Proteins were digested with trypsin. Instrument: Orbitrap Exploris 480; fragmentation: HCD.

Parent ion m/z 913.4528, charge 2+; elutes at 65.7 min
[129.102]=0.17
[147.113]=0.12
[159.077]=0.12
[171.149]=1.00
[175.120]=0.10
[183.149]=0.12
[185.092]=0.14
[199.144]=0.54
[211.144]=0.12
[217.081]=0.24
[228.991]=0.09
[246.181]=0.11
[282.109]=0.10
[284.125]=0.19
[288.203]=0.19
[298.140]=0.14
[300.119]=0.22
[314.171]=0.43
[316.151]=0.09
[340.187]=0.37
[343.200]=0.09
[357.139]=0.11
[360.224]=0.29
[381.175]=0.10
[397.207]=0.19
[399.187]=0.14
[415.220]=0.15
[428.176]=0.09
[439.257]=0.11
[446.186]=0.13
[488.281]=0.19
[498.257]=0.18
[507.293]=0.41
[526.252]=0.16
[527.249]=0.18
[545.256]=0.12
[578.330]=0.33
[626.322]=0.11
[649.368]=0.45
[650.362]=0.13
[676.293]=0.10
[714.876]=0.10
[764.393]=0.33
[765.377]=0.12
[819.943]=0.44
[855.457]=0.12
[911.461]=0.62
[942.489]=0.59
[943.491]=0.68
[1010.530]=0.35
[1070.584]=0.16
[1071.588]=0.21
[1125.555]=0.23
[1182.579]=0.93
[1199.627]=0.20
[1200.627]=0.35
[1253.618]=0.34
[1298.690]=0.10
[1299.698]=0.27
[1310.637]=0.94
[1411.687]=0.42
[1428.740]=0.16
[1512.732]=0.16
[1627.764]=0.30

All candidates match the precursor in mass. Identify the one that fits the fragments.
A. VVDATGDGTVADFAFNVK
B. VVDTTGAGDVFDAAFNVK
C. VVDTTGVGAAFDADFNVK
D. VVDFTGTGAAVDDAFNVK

Option: B; peptide: VVDTTGAGDVFDAAFNVK.

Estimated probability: 99%
Peak annotations: 129.102 = y1-18, 147.113 = y1, 159.077 = int TG, 171.149 = a2, 199.144 = b2, 217.081 = int DT, 246.181 = y2, 298.140 = int VDT-18, 314.171 = b3, 316.151 = int VDT, 343.200 = y3-17, 360.224 = y3, 397.207 = b4-18, 415.220 = b4, 498.257 = b5-18, 507.293 = y4, 578.330 = y5, 649.368 = y6, 764.393 = y7, 911.461 = y8, 1010.530 = y9, 1125.555 = y10, 1182.579 = y11, 1253.618 = y12, 1310.637 = y13, 1411.687 = y14, 1512.732 = y15, 1627.764 = y16